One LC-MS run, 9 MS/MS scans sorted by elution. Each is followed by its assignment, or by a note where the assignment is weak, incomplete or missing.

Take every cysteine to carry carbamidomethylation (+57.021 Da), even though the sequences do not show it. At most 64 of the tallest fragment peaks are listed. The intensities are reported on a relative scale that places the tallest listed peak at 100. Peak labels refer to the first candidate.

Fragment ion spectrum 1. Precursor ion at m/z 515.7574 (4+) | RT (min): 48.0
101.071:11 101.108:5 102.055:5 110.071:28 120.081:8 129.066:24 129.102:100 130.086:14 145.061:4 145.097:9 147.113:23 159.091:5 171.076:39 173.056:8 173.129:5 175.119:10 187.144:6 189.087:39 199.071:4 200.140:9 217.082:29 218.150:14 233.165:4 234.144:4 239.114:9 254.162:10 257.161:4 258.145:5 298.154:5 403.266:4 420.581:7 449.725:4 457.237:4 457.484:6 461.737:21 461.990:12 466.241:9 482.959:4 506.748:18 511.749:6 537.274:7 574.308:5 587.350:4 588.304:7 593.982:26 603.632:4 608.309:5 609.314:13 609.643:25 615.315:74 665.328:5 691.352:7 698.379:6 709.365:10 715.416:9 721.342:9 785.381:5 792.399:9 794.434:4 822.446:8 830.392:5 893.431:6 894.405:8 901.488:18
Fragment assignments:
* 147.113 = y1 +K
* 403.266 = y3 +KQ
* 665.328 = y5 +M[+15.9949]D
* 894.405 = y7 +ND
* 511.749 = y8²⁺ +K
* 615.315 = y16³⁺
* 461.737 = y16⁴⁺
* 217.082 = b2 +TD
* 893.431 = b16²⁺
* 129.102 = y1-H2O
* 130.086 = y1-NH3
* 257.161 = y2-H2O
* 258.145 = y2-NH3
* 199.071 = b2-H2O
* 189.087 = a2
* 466.241 = internal DPRP
* 537.274 = internal PRPDA
* 101.071 = immonium Q
* 101.108 = immonium K
* 461.990 = y16⁴⁺ M+1
Plausible peptides:
* TDPRPDAATIKNDM[+15.9949]DKQK (confidence 0.90)

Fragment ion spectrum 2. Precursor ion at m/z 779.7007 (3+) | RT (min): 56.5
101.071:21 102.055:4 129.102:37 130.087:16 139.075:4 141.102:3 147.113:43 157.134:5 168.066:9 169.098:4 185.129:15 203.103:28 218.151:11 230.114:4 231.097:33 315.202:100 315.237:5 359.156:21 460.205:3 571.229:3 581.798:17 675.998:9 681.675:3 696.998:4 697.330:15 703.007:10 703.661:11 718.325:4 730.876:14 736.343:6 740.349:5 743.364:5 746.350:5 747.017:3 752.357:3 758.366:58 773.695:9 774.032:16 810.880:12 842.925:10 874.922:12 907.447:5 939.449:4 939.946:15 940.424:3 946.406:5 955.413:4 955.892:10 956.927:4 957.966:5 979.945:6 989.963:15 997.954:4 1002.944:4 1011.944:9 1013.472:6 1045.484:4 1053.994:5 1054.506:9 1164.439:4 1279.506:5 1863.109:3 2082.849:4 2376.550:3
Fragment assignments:
* 147.113 = y1 +K
* 218.151 = y2 +A
* 315.202 = y3 +P
* 581.798 = y10²⁺
* 810.880 = y14²⁺
* 874.922 = y15²⁺ +K
* 939.449 = y16²⁺ +E
* 989.963 = y17²⁺ +T
* 1053.994 = y18²⁺ +Q
* 703.007 = y18³⁺
* 231.097 = b2 +TE
* 359.156 = b3 +Q
* 460.205 = b4 +T
* 955.413 = b16²⁺
* 1011.944 = b17²⁺ +L
* 129.102 = y1-H2O
* 130.087 = y1-NH3
* 842.925 = y15-CH4SO²⁺
* 907.447 = y16-CH4SO²⁺
* 957.966 = y17-CH4SO²⁺
* 1045.484 = y18-NH3²⁺
* 571.229 = b5-H2O
* 946.406 = b16-H2O²⁺
* 1002.944 = b17-H2O²⁺
* 203.103 = a2
* 758.366 = precursor-CH4SO³⁺
* 773.695 = precursor-H2O³⁺
* 774.032 = precursor-NH3³⁺
* 141.102 = internal PA-CO
* 169.098 = internal PA
* 230.114 = internal QT
* 101.071 = immonium Q
* 102.055 = immonium E
Plausible peptides:
* TEQTEKAEEETRM[+15.9949]ENSLPAK (confidence 0.99)

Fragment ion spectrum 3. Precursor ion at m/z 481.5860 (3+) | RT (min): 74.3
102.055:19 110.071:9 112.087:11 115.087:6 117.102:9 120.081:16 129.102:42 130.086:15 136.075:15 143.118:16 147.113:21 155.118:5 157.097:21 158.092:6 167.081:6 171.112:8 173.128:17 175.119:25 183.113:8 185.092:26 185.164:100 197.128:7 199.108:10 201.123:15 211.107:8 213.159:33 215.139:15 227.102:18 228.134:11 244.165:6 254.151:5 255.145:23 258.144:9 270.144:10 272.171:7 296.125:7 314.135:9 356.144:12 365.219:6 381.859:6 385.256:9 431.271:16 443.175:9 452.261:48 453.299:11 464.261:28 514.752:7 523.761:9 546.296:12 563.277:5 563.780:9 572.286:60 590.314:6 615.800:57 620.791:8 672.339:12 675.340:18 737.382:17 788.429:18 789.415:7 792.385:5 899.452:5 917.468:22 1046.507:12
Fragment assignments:
* 147.113 = y1 +K
* 431.271 = y3 +RQ
* 546.296 = y4 +D
* 675.340 = y5 +E
* 788.429 = y6 +L
* 917.468 = y7 +E
* 1046.507 = y8 +E
* 523.761 = y8²⁺
* 572.286 = y9²⁺ +P
* 381.859 = y9³⁺
* 615.800 = y10²⁺ +S
* 672.339 = y11²⁺ +L
* 213.159 = b2 +VL
* 129.102 = y1-H2O
* 130.086 = y1-NH3
* 258.144 = y2-NH3
* 899.452 = y7-H2O
* 514.752 = y8-H2O²⁺
* 563.277 = y9-H2O²⁺
* 185.164 = a2
* 157.097 = internal SP-CO
* 167.081 = internal SP-H2O
* 173.128 = internal LS-CO
* 183.113 = internal LS-H2O
* 185.092 = internal SP
* 199.108 = internal PE-CO
* 201.123 = internal LS
* 227.102 = internal PE
* 296.125 = internal SPE-H2O
* 314.135 = internal SPE
* 356.144 = internal PEE
* 443.175 = internal SPEE
* 102.055 = immonium E
* 112.087 = immonium R-NH3
Plausible peptides:
* VLSPEELEDRQK (confidence 0.99)

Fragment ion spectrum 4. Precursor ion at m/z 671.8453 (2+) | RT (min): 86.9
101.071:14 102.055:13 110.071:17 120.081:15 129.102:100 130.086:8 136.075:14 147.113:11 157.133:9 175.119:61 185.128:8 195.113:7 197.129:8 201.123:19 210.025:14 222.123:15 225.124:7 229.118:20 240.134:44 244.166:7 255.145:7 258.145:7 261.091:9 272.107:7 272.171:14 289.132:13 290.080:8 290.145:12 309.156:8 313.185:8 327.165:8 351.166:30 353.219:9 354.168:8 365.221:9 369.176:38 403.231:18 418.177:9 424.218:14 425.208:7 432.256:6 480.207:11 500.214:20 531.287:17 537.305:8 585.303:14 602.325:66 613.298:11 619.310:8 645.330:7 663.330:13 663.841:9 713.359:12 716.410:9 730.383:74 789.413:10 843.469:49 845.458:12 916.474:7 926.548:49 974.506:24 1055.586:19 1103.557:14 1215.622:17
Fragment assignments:
* 175.119 = y1 +R
* 290.145 = y2 +D
* 403.231 = y3 +L
* 531.287 = y4 +Q
* 602.325 = y5 +A
* 730.383 = y6 +Q
* 843.469 = y7 +L
* 974.506 = y8 +M
* 1103.557 = y9 +E
* 240.134 = b2 +[-17.0265]-QK
* 369.176 = b3 +E
* 500.214 = b4 +M
* 613.298 = b5 +L
* 585.303 = y5-NH3
* 713.359 = y6-NH3
* 222.123 = b2-H2O
* 351.166 = b3-H2O
* 663.330 = precursor-NH3²⁺
* 201.123 = internal LD-CO
* 229.118 = internal LD
* 258.145 = internal KE
* 261.091 = internal EM
* 313.185 = internal LQA
* 101.071 = immonium Q
* 102.055 = immonium E
Plausible peptides:
* [-17.0265]-QKEMLQAQLDR (confidence 0.99)

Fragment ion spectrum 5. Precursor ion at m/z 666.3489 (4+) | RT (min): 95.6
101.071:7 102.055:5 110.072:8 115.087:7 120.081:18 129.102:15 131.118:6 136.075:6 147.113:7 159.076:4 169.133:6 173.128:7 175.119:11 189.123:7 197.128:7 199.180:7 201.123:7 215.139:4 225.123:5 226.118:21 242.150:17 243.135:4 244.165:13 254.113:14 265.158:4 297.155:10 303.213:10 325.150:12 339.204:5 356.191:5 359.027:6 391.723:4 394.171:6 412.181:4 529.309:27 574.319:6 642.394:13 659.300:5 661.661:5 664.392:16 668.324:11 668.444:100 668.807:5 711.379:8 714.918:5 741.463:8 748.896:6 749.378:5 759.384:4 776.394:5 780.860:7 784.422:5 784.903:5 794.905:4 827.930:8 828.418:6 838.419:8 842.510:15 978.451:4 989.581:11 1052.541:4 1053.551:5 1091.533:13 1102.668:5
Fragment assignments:
* 175.119 = y1 +R
* 303.213 = y2 +K
* 529.309 = y4 +PE
* 265.158 = y4²⁺
* 642.394 = y5 +L
* 741.463 = y6 +V
* 842.510 = y7 +T
* 989.581 = y8 +F
* 1102.668 = y9 +L
* 664.392 = y11²⁺ +PQ
* 714.918 = y12²⁺ +T
* 129.102 = b2²⁺ +KK
* 780.860 = b14²⁺
* 828.418 = b7-H2O
* 659.300 = b12-H2O²⁺
* 339.204 = internal PQL
* 101.071 = immonium Q
* 102.055 = immonium E
* 120.081 = immonium F
Plausible peptides:
* KKIEEAM[+15.9949]DGSETPQLFTVLPEKR (confidence 0.99)

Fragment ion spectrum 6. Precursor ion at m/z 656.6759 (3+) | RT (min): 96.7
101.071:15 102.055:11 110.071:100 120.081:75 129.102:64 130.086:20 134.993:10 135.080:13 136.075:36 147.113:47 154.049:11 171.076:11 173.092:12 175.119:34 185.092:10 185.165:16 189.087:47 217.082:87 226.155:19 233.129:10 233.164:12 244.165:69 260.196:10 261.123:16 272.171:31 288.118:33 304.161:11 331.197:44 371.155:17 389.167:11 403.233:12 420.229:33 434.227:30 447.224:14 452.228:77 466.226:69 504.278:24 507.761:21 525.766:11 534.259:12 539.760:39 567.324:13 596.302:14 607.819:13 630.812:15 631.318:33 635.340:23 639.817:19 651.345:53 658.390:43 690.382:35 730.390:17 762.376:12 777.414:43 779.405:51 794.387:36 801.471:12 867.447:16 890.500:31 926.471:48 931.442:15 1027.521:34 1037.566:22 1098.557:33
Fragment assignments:
* 147.113 = y1 +K
* 244.165 = y2 +P
* 331.197 = y3 +S
* 690.382 = y6 +PYV
* 777.414 = y7 +S
* 890.500 = y8 +L
* 1037.566 = y9 +F
* 631.318 = b5
* 794.387 = b6 +Y
* 931.442 = b7 +H
* 466.226 = b7²⁺
* 539.760 = b8²⁺ +F
* 596.302 = b9²⁺ +L
* 639.817 = b10²⁺ +S
* 129.102 = y1-H2O
* 130.086 = y1-NH3
* 226.155 = y2-H2O
* 567.324 = b5-CH4SO
* 730.390 = b6-CH4SO
* 867.447 = b7-CH4SO
* 630.812 = b10-H2O²⁺
* 635.340 = precursor-CH4SO³⁺
* 185.092 = internal SP
* 233.129 = internal PY-CO
* 261.123 = internal PY
* 447.224 = internal SPYV
* 102.055 = immonium E
* 110.071 = immonium H
* 120.081 = immonium F
* 136.075 = immonium Y
Plausible peptides:
* VM[+15.9949]RVEYHFLSPYVSPK (confidence 0.99)

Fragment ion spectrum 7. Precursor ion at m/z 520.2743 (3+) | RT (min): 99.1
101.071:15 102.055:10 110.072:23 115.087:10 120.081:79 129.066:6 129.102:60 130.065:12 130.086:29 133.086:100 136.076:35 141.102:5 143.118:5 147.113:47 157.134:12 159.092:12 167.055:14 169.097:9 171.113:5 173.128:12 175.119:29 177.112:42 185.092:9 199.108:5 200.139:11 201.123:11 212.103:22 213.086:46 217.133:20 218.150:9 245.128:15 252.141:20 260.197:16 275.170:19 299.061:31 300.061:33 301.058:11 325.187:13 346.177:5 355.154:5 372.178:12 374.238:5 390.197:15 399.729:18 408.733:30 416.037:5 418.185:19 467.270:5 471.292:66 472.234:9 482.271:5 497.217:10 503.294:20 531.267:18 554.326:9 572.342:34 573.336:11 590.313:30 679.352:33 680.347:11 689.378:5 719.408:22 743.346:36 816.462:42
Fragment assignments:
* 147.113 = y1 +K
* 260.197 = y2 +L
* 374.238 = y3 +N
* 471.292 = y4 +P
* 572.342 = y5 +T
* 719.408 = y6 +F
* 816.462 = y7 +P
* 408.733 = y7²⁺
* 418.185 = b3 +NM[+15.9949]R
* 531.267 = b4 +L
* 743.346 = b6 +PD
* 372.178 = b6²⁺
* 129.102 = y1-H2O
* 130.086 = y1-NH3
* 554.326 = y5-H2O
* 399.729 = y7-H2O²⁺
* 467.270 = b4-CH4SO
* 679.352 = b6-CH4SO
* 325.187 = internal PNL
* 346.177 = internal PFT
* 482.271 = internal RLPD
* 120.081 = immonium F
Plausible peptides:
* NM[+15.9949]RLPDPFTPNLK (confidence 0.99)

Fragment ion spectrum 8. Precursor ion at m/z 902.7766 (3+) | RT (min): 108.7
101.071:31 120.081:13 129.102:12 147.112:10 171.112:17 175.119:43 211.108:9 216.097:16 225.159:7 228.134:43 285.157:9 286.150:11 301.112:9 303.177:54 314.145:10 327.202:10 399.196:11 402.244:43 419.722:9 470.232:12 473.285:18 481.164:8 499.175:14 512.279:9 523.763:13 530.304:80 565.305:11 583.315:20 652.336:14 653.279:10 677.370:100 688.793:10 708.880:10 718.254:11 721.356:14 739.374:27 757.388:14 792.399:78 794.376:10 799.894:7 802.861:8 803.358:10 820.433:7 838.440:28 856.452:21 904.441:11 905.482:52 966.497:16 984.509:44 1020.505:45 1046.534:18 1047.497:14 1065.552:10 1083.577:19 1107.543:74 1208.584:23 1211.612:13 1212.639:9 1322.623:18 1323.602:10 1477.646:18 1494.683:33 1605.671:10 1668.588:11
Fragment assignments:
* 175.119 = y1 +R
* 303.177 = y2 +Q
* 402.244 = y3 +V
* 473.285 = y4 +A
* 530.304 = y5 +G
* 677.370 = y6 +F
* 792.399 = y7 +D
* 905.482 = y8 +L
* 1020.505 = y9 +D
* 1107.543 = y10 +S
* 1208.584 = y11 +T
* 1322.623 = y12 +N
* 1494.683 = y14 +GD
* 171.112 = b2 +IG
* 327.202 = b4 +VG
* 512.279 = b7 +GGA
* 583.315 = b8 +A
* 757.388 = b10 +SS
* 856.452 = b11 +V
* 984.509 = b12 +Q
* 1083.577 = b13 +V
* 286.150 = y2-NH3
* 1477.646 = y14-NH3
* 802.861 = y15-H2O²⁺
* 803.358 = y15-NH3²⁺
* 565.305 = b8-H2O
* 652.336 = b9-H2O
* 739.374 = b10-H2O
* 838.440 = b11-H2O
* 966.497 = b12-H2O
* 216.097 = internal NT
* 228.134 = internal VQ
* 285.157 = internal VQG
* 301.112 = internal QGD
* 101.071 = immonium Q
* 120.081 = immonium F
Plausible peptides:
* IGVGGGAASSVQVQGDNTSDLDFGAVQR selected as M+1 (confidence 0.90)

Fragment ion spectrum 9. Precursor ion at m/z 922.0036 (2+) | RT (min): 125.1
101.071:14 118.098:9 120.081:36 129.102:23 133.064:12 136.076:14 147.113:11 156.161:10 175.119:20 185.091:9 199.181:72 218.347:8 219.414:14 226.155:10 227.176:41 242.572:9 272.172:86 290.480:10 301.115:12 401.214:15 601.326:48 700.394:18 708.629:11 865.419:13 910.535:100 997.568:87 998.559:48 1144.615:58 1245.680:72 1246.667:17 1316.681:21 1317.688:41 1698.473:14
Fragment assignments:
* 175.119 = y1 +R
* 272.172 = y2 +P
* 401.214 = y3 +E
* 601.326 = y5 +TV
* 700.394 = y6 +V
* 910.535 = y8 +PI
* 997.568 = y9 +S
* 1245.680 = y11 +TF
* 227.176 = b2 +LL
* 199.181 = a2
* 185.091 = internal SP
* 301.115 = internal GN[+0.9840]Q
* 101.071 = immonium Q
* 120.081 = immonium F
Plausible peptides:
* LLGN[+0.9840]QATFSPIVTVEPR (confidence 0.65)
* LLGNQ[+0.9840]ATFSPIVTVEPR (confidence 0.30)
Positional isomers that this scan does not fully resolve.

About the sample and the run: Sample organism: Homo sapiens. Sample conditions: strain: primary erythroid progenitor (CFU-E) cells; material: whole cell lysate; clinical group: healthy donor; treatment: unstimulated, growth factor deprived; method: label-free LC-MS/MS, Q Exactive. The digestion used trypsin. For these spectra the fragmentation method was HCD.